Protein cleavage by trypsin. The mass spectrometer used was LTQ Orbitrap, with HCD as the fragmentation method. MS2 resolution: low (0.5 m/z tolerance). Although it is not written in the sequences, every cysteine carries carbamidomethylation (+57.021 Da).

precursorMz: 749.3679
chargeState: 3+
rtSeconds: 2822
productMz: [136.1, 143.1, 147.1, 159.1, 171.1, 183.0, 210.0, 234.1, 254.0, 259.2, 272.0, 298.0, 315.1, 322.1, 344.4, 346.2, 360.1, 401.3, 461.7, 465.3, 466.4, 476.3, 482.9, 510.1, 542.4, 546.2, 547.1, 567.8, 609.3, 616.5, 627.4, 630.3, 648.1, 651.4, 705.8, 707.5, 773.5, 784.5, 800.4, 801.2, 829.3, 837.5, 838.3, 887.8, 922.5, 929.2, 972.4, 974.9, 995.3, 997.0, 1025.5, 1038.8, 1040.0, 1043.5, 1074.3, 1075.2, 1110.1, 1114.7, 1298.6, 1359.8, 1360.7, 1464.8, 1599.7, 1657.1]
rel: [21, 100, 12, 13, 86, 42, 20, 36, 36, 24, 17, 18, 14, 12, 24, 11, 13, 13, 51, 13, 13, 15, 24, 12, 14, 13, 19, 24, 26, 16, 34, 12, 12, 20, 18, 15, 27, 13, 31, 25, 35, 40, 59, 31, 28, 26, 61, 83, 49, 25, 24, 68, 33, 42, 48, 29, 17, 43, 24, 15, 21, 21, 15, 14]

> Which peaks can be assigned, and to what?
143.1,a2
171.1,b2
1038.8,y18(2+)
995.3,y17(2+)
1074.3,y19(2+)
837.5,y14(2+)
234.1,y2
482.9,y8(2+)
136.1,Y immonium
1599.7,y13-NH3
1359.8,y11
401.3,y7(2+) or y4-H2O
784.5,y7-NH3
630.3,b7
147.1,y1

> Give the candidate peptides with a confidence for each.
VASSLDGRTYTMYRPEGQSK
Conf.: 0.99